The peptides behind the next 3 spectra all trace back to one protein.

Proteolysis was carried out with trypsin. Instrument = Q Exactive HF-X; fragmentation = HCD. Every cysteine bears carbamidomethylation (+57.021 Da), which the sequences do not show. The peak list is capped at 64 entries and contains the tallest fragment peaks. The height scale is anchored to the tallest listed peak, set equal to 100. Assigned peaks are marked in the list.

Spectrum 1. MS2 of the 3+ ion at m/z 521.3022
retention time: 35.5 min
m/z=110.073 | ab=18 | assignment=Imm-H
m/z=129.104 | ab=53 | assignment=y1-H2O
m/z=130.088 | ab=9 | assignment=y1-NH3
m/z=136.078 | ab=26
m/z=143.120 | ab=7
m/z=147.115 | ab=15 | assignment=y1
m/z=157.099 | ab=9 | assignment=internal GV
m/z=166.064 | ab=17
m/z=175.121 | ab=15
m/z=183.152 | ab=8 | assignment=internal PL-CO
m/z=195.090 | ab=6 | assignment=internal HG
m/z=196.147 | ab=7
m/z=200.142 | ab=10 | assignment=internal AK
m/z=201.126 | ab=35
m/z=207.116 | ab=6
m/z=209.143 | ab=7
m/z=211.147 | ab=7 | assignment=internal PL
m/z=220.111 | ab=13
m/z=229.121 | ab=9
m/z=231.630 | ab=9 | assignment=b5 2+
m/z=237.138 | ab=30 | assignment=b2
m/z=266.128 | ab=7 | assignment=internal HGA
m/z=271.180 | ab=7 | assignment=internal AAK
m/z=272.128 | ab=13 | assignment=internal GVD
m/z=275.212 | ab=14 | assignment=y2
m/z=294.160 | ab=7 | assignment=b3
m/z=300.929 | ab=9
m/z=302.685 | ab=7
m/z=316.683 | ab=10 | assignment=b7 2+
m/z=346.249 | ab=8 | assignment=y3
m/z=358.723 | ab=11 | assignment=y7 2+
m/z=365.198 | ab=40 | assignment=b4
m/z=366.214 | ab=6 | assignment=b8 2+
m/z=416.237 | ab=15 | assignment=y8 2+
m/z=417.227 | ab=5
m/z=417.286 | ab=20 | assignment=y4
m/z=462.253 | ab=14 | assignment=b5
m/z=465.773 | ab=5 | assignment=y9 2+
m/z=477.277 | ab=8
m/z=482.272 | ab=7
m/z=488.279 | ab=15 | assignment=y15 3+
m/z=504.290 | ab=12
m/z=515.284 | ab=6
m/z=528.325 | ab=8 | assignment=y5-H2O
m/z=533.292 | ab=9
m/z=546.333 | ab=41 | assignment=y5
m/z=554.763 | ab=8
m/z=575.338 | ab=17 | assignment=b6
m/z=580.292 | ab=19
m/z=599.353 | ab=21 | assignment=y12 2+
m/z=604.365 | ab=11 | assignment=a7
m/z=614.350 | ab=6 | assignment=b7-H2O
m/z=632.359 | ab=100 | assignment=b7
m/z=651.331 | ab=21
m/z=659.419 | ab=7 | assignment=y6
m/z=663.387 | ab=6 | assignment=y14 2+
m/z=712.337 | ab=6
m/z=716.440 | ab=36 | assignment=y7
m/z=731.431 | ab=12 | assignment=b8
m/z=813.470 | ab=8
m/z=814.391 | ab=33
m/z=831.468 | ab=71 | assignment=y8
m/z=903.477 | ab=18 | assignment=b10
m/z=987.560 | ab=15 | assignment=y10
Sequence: VHGAPLGVDGIEAAKK
Confidence: 99%

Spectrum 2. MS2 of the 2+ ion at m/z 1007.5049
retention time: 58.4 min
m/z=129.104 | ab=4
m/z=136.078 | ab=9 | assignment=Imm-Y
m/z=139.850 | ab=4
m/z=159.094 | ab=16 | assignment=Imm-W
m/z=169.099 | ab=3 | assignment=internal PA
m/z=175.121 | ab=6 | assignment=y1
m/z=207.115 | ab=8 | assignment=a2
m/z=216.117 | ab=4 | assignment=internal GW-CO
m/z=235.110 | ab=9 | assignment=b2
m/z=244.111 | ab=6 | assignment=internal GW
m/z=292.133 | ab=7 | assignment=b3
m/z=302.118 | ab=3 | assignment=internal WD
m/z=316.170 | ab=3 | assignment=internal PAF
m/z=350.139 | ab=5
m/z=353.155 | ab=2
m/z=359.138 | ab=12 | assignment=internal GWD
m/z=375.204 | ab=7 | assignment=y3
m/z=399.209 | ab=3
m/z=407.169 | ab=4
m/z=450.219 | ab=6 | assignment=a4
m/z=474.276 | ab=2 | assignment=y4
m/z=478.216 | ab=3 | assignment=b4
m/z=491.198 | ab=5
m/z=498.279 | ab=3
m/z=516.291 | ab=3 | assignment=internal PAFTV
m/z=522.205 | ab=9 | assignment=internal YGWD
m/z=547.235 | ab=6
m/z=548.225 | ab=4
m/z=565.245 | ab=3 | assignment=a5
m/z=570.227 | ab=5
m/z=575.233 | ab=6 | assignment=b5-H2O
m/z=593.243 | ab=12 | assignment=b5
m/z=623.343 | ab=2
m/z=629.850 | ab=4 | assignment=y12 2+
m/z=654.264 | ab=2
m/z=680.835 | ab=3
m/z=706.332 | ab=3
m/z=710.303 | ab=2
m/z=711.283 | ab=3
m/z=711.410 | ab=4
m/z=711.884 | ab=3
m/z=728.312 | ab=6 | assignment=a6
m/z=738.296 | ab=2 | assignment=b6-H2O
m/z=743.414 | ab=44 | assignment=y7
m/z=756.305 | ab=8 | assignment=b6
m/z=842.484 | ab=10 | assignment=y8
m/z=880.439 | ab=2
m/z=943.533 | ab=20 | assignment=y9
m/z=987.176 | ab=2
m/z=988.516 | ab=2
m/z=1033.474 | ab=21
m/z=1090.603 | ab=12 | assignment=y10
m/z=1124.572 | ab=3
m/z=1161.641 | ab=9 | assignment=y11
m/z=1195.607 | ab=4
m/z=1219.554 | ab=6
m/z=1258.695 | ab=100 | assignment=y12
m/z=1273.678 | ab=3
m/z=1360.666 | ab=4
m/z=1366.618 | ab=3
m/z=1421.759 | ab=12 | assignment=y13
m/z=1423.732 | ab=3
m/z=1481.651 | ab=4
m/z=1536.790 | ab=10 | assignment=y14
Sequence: AYGWDYPAFTVPTAVAER
Confidence: 99%

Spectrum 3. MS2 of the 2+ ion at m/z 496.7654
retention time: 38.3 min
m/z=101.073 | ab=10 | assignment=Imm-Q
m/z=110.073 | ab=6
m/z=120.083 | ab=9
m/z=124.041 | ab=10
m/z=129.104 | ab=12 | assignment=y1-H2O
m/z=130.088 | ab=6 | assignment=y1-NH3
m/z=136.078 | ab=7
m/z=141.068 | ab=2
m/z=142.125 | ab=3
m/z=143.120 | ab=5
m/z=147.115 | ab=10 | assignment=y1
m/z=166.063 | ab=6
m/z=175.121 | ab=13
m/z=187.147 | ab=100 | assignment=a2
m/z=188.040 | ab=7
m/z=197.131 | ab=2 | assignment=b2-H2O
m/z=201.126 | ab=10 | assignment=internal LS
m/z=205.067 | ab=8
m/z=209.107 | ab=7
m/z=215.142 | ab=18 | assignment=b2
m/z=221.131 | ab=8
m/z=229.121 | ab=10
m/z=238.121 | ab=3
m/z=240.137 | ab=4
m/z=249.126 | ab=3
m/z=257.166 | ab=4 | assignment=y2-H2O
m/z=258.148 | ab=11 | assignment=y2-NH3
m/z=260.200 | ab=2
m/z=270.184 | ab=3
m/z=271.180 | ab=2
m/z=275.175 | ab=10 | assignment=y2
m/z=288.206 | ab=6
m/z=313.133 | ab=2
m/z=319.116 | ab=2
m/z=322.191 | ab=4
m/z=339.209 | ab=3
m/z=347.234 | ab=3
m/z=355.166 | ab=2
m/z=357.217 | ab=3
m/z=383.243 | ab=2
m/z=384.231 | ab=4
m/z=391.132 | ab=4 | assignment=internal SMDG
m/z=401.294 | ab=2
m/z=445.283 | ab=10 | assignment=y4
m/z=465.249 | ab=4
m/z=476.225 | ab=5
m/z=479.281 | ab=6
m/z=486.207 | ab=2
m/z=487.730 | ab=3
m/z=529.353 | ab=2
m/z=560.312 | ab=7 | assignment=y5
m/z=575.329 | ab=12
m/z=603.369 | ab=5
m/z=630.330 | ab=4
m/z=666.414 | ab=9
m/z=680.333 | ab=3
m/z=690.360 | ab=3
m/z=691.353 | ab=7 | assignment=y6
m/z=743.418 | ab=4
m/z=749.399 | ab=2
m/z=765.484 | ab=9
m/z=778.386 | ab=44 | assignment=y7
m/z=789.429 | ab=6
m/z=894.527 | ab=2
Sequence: TLSMDGIQK
Confidence: 99%
Looks chimeric with: GM[Oxidation]VDPMSIK (2+), giving b2 205.067, y2 260.200, y3 347.234, y5 575.329, y6 690.360, y7 789.429

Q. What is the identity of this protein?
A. Transketolase (tkt, A0AAW9JZU0, Carnobacterium maltaromaticum).

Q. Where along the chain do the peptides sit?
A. TLSMDGIQK (15-23), VHGAPLGVDGIEAAKK (261-276), AYGWDYPAFTVPTAVAER (277-294).

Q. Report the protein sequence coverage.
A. The covered part amounts to 43 of 663 residues (6%).